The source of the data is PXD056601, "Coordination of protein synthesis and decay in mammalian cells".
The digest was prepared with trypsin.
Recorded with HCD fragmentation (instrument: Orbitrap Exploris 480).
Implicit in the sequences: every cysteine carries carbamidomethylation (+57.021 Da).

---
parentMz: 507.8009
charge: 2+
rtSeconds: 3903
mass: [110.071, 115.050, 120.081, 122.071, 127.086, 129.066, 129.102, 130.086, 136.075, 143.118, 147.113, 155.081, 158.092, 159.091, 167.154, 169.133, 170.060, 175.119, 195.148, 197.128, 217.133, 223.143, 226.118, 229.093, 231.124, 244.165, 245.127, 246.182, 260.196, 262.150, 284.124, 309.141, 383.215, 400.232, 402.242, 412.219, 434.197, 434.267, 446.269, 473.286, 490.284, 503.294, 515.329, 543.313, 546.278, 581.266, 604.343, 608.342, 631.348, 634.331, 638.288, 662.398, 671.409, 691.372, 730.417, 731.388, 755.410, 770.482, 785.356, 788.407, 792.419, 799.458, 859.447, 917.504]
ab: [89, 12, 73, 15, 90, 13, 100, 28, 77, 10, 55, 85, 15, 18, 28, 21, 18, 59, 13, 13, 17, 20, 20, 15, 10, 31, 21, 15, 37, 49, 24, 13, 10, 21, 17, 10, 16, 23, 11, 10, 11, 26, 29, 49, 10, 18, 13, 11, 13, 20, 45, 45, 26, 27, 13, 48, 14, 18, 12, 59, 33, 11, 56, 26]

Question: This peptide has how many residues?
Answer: Its length is 9 residues.

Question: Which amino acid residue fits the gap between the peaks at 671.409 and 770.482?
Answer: The separation is 99.073, consistent with valine (V) at residue mass 99.068.

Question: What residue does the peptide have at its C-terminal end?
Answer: K (lysine).

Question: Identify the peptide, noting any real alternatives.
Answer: {"FPVKPADLK": "99%"}

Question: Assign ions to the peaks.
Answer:
120.081,imm F
129.102,y1-18
130.086,y1-17
147.113,y1
217.133,a2
245.127,b2
260.196,y2
284.124,int PAD
412.219,int KPAD
434.267,y8(2+)
543.313,y5
608.342,int PVKPAD
671.409,y6
755.410,b7
770.482,y7
Probably mixed in: GGNFGFGDSR, charge 2, m/z 507.22; its peaks: b2 115.050, y1 175.119, b3 229.093, y2 262.150, y4 434.197, y5 581.266, y6 638.288, y7 785.356